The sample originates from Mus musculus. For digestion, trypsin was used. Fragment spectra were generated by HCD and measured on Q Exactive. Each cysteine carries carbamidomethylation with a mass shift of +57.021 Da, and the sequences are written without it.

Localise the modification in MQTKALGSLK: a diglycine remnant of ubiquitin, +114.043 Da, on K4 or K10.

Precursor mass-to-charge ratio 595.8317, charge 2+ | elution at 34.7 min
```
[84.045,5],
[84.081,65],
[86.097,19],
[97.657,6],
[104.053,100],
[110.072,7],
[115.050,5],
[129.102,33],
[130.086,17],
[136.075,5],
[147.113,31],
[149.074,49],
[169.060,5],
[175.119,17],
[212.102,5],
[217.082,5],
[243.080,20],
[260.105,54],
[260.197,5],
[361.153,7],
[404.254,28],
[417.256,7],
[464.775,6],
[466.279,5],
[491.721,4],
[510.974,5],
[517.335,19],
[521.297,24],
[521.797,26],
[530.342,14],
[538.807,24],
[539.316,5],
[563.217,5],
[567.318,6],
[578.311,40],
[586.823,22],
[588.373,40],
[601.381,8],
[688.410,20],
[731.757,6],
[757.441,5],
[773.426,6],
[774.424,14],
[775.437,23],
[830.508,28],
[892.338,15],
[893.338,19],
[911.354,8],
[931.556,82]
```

The modification is located at K4, i.e. MQTK(gg)ALGSLK. Compatible with y1 at 147.113, y4 at 404.254 and y6 at 588.373: K4. Not compatible: K10.

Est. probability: 99%
What each peak is: 104.053 is imm(M), 931.556 is y8, 84.081 is imm(K-NH3), 260.105 is b2, 588.373 is y6, 129.102 is y1-H2O, 147.113 is y1, 404.254 is y4, 830.508 is y7, 521.797 is y9-NH3²⁺, 586.823 is p-H2O²⁺, 243.080 is b2-NH3, 517.335 is y5, 86.097 is imm(L/I), 130.086 is y1-NH3, 361.153 is b3, 84.045 is imm(Q-NH3), 260.197 is y2, 466.279 is y8²⁺